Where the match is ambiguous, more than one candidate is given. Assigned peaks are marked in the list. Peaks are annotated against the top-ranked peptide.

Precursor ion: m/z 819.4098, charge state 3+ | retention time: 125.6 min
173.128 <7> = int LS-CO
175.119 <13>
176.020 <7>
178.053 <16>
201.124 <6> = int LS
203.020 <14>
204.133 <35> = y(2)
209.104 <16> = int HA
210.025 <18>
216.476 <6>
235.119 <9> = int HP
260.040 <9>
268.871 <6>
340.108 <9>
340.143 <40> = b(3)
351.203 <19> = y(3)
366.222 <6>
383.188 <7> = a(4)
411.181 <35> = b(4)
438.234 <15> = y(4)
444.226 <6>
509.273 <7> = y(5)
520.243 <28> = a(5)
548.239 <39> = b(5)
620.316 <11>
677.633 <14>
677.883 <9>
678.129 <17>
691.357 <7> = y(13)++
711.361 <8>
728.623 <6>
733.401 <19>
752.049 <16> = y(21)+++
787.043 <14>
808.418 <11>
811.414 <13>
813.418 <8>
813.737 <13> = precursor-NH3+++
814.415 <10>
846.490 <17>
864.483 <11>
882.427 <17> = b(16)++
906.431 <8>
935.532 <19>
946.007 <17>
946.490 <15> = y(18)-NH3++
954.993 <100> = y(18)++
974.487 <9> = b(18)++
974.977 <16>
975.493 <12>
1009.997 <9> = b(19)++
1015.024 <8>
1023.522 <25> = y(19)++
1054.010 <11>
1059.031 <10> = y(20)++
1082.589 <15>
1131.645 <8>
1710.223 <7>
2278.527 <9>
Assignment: VCHAHPTLSEAFREANLAASFGK
How sure: very likely, 90%
Calculated mass: 2455.2067 Da; Mass error: +0.4 ppm; Share of listed intensity explained: 54%; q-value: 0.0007; Measured neutral mass: 2455.208 Da

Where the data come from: Species in the dataset: Homo sapiens and Mus musculus. Digest: trypsin. The mass spectrometer was Q Exactive.